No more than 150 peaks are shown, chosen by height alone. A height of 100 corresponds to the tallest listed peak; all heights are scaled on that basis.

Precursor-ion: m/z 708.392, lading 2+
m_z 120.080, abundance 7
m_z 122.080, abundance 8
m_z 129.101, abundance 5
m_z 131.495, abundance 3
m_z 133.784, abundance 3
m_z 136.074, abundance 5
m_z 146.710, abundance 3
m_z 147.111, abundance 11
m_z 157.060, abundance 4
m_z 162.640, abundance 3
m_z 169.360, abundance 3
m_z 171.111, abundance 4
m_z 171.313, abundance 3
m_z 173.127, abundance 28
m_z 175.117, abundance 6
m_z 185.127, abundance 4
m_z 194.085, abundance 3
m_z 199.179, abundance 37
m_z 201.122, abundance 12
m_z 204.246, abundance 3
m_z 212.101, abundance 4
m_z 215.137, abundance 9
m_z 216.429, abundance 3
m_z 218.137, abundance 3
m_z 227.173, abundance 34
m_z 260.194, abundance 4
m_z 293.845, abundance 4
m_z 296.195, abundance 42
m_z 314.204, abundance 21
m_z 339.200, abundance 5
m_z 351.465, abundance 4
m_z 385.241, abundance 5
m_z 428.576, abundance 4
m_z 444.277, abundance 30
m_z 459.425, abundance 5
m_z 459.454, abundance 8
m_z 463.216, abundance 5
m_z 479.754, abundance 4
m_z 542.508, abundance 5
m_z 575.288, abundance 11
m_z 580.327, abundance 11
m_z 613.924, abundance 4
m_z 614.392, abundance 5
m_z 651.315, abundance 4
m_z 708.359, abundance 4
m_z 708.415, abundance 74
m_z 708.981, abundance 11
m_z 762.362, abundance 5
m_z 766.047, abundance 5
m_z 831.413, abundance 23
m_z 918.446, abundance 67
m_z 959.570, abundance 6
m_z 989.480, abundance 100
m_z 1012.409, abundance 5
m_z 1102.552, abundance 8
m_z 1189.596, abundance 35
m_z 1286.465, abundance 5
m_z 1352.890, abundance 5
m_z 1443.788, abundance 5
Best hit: LLSIASGSENPSLK
Conf.: 0.99
Also possible: none close
PTMs: none
Share of listed intensity explained: 62%
Bond coverage: 8 of 13
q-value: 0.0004
Neutral mass: 1414.769 Da
Fragment assignments: y1 147.111; y2 260.194; y4 444.277; y8 831.413; y9 918.446; y10 989.480; y12 1189.596; b2 227.173; b3 314.204; y1-H2O 129.101; b3-H2O 296.195; a2 199.179; int(LS-CO) 173.127; int(IA) 185.127; int(LS) 201.122; int(NP) 212.101; int(LSIA) 385.241

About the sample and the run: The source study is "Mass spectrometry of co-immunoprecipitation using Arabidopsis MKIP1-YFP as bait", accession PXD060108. Sample species: Arabidopsis thaliana. Conditions of this sample: strain: Col-0; extract: anti-YFP co-immunoprecipitate. The protease here was trypsin. What were the spectra measured on? Q Exactive. The peak lists were processed by MaxQuant, which moves fragments of known charge to their 1+ m/z.